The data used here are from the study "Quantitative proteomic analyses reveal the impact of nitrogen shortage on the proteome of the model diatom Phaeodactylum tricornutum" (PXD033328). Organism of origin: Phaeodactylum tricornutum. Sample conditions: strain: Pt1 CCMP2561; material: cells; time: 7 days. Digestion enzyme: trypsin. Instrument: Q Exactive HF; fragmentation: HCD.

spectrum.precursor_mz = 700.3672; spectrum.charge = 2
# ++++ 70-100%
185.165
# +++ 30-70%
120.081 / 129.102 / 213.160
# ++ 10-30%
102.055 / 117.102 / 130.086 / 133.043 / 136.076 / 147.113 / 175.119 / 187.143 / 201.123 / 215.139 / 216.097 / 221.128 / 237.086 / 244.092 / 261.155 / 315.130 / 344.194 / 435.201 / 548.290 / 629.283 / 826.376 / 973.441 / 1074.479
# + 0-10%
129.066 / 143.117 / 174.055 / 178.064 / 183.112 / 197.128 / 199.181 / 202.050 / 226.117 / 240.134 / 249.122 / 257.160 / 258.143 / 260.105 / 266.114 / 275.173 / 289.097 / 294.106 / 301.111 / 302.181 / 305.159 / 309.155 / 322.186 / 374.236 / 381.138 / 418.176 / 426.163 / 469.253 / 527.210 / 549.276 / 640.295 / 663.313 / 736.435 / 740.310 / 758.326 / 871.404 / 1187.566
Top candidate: VIITFYDLC(cam)QK (prob. 99%)
Bonds covered: 9 of 10
Source protein: H(+)-transporting two-sector ATPase (PTTT1_LOCUS9686, A0A8J9X105)
Protein positions: 435-445
Fragment ions:
120.081: imm(F)
129.102: y1-18
130.086: y1-17
133.043: imm(C(cam))
136.076: imm(Y)
147.113: y1
185.165: a2
187.143: internal IT-28
197.128: internal IT-18
213.160: b2
215.139: internal IT
221.128: internal TF-28
249.122: internal TF
257.160: y2-18
258.143: y2-17
275.173: y2
289.097: internal C(cam)Q
418.176: y3-17
426.163: internal FYD
435.201: y3
527.210: internal TFYD
548.290: y4
663.313: y5
826.376: y6
973.441: y7
1074.479: y8
1187.566: y9